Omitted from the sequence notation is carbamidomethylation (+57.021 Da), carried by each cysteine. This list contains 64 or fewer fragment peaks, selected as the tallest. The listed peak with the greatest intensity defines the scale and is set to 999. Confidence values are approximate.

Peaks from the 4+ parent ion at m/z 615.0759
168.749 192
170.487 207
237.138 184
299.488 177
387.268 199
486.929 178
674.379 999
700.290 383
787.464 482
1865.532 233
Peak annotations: 387.268 -> y_3; 674.379 -> y_6; 787.464 -> y_7
Match: GSALVILAEGAEEMEAVITADVLR
Match confidence: possible, 60%
Precursor neutral mass: 2456.274 Da

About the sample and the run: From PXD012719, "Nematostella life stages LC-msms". The sample was taken from Nematostella vectensis. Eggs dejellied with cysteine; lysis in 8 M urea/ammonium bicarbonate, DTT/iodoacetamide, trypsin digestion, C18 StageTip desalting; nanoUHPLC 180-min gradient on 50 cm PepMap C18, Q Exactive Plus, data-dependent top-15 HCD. The proteins underwent trypsin digestion. Note that fragments of known charge are reported as if singly charged.